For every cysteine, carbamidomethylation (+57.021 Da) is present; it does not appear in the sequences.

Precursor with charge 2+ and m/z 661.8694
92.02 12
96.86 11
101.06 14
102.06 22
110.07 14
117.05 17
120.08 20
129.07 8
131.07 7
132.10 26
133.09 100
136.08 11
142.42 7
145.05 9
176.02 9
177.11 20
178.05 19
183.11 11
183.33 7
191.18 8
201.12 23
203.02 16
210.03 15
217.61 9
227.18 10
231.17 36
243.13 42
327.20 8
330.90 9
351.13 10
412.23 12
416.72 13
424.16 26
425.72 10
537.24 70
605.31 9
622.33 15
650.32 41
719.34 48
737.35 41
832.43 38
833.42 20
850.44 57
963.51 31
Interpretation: DGHNLISLLEVL
Certainty: confident
Runners-up: none
Modifications: none
Formula: C59H99N15O19
Calculated monoisotopic mass: 1321.7242 Da
Precursor mass error: +0.1 ppm
Bond coverage: 8 of 11
Termini: one end was not made by the enzyme
Fragment assignments: 537.24 is b5 | 850.44 is b8 | 719.34 is b7-H2O | 243.13 is int(LE) | 737.35 is b7 | 650.32 is b6 | 832.43 is b8-H2O | 231.17 is y2 | 963.51 is b9 | 424.16 is b4 | 132.10 is y1 | 201.12 is int(IS) | 102.06 is immonium E | 833.42 is b8-NH3 | 622.33 is a6 | 110.07 is immonium H | 416.72 is b8-H2O++ | 183.11 is int(IS-H2O) | 227.18 is int(LI) | 425.72 is b8++

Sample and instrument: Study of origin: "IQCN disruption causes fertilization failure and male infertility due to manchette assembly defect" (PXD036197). Organism(s): Mus musculus. Experimental condition: strain: C57BL/6J; material: testis; time: 8 weeks of age; extract: calmodulin immunoprecipitation eluate. Proteolysis was carried out with trypsin. Source instrument: Q Exactive HF. Where isotope peaks gave a fragment's charge, it was converted to its singly charged m/z.